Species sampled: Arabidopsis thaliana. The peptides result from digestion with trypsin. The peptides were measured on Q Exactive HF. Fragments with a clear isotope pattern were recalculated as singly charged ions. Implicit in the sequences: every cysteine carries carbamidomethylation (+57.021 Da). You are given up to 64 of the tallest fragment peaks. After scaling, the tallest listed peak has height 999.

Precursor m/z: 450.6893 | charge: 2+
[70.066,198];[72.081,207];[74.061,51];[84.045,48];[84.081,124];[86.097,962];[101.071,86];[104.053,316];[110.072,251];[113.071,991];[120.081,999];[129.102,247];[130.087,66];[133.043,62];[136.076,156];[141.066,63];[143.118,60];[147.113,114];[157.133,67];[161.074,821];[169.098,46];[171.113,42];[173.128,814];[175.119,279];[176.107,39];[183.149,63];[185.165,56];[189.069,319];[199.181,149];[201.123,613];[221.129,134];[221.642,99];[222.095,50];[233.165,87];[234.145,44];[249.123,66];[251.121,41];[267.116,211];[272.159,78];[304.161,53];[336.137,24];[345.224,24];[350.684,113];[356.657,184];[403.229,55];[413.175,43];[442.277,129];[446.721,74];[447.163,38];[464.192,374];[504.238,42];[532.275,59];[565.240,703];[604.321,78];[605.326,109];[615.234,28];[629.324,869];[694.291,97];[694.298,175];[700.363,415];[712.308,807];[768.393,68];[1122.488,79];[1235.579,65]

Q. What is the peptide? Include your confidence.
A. GMFTCER, probability 98%

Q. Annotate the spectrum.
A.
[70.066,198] ?;[72.081,207] ?;[74.061,51] immonium T;[84.045,48] immonium E-H2O;[84.081,124] ?;[86.097,962] ?;[101.071,86] ?;[104.053,316] immonium M;[110.072,251] ?;[113.071,991] ?;[120.081,999] immonium F;[129.102,247] ?;[130.087,66] ?;[133.043,62] immonium C(cam);[136.076,156] ?;[141.066,63] ?;[143.118,60] ?;[147.113,114] ?;[157.133,67] ?;[161.074,821] a2;[169.098,46] ?;[171.113,42] ?;[173.128,814] ?;[175.119,279] y1;[176.107,39] ?;[183.149,63] ?;[185.165,56] ?;[189.069,319] b2;[199.181,149] ?;[201.123,613] ?;[221.129,134] ?;[221.642,99] ?;[222.095,50] ?;[233.165,87] ?;[234.145,44] ?;[249.123,66] ?;[251.121,41] ?;[267.116,211] ?;[272.159,78] ?;[304.161,53] y2;[336.137,24] b3;[345.224,24] ?;[350.684,113] ?;[356.657,184] y5++;[403.229,55] ?;[413.175,43] y6-H2O++;[442.277,129] ?;[446.721,74] ?;[447.163,38] y3-NH3;[464.192,374] y3;[504.238,42] ?;[532.275,59] ?;[565.240,703] y4;[604.321,78] ?;[605.326,109] ?;[615.234,28] ?;[629.324,869] ?;[694.291,97] ?;[694.298,175] y5-H2O;[700.363,415] ?;[712.308,807] y5;[768.393,68] ?;[1122.488,79] ?;[1235.579,65] ?

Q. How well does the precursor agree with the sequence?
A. The computed m/z is 450.6888; the error is therefore +1.2 ppm.

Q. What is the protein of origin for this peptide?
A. Probable phosphoinositide phosphatase SAC9 (SAC9, Q7XZU0), residues 842 to 848 (other genes whose proteins hold it: 4).